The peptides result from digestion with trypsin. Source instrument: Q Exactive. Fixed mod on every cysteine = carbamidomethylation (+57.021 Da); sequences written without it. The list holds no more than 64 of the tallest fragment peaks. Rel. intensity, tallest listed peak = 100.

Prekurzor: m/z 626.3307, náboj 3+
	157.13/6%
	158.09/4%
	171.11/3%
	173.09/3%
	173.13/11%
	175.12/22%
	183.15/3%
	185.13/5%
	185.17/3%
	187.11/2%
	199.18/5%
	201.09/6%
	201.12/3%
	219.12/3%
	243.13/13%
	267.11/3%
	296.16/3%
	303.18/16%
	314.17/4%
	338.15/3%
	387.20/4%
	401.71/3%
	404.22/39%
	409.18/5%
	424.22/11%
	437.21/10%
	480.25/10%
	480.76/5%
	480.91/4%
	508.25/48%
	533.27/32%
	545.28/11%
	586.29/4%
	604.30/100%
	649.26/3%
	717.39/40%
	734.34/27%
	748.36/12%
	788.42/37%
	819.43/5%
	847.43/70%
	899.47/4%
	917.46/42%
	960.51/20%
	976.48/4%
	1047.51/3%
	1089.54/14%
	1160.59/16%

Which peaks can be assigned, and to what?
[(157.13, "int(AL-CO)"), (158.09, "y_1-NH3"), (171.11, "b_2"), (173.09, "int(AE-CO)"), (175.12, "y_1"), (185.13, "int(AL)"), (201.09, "int(AE)"), (243.13, "int(EL)"), (267.11, "int(EH)"), (296.16, "int(IEA-H2O)"), (303.18, "y_3"), (314.17, "int(IEA)"), (338.15, "int(AEH)"), (387.20, "y_4-NH3"), (404.22, "y_4"), (424.22, "b_8²⁺"), (437.21, "b_4"), (480.25, "a_5"), (480.76, "b_9²⁺"), (508.25, "b_5"), (533.27, "y_5"), (545.28, "b_10²⁺"), (586.29, "y_6-H2O"), (604.30, "y_6"), (717.39, "y_7"), (734.34, "b_7"), (788.42, "y_8"), (819.43, "a_8"), (847.43, "b_8"), (917.46, "y_9"), (960.51, "b_9"), (1160.59, "b_11")]

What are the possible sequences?
VAEHAPELIEALAETGAR (confidence 99%)

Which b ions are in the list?
b2, b4, b5, b7, b8, b9, b10 and b11.

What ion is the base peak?
For m/z 604.30, the assignment is y_6: the last 6 residues (AETGAR), charge 1+.

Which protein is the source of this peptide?
Vitamin B12-dependent ribonucleotide reductase (nrdJa, Q9HT76), residues 513 to 530.